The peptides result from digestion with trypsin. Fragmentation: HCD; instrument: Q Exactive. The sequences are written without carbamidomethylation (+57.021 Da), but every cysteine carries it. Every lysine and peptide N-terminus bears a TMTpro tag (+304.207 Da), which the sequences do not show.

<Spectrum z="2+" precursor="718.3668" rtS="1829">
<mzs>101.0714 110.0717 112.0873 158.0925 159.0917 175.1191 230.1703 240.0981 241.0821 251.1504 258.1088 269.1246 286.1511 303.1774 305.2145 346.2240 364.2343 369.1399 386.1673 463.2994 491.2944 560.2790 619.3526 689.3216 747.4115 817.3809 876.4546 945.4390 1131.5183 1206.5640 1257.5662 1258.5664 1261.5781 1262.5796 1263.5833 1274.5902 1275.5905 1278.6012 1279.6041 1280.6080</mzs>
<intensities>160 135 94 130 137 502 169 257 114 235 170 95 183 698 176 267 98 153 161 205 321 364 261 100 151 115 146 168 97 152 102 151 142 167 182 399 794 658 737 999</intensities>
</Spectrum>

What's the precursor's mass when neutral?
1434.719 Da, calculated as (m/z − 1.00728) × 2.

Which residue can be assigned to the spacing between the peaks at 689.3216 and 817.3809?
Gap of 128.0593 observed, consistent with residue mass 128.0586 for glutamine (Q).

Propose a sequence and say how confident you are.
WQQEQEQR 99%

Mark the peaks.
[(101.0714, "Imm-Q"), (112.0873, "Imm-R-NH3"), (158.0925, "y1-NH3"), (159.0917, "Imm-W"), (175.1191, "y1"), (286.1511, "y2-NH3"), (303.1774, "y2"), (305.2145, "cleaved tag"), (386.1673, "internal QQE"), (463.2994, "a1"), (491.2944, "b1"), (560.2790, "y4"), (619.3526, "b2"), (689.3216, "y5"), (747.4115, "b3"), (817.3809, "y6"), (876.4546, "b4"), (945.4390, "y7")]

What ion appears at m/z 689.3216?
The ion y5 accounts for m/z 689.3216: the last 5 residues (EQEQR), charge 1+.

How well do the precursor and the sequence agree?
A theoretical m/z of 718.3661 puts the error at +1.0 ppm.

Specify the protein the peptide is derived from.
BTB/POZ domain-containing protein KCTD15 (KCTD15, Q96SI1), residues 153 to 160.

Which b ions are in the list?
b1, b2, b3 and b4.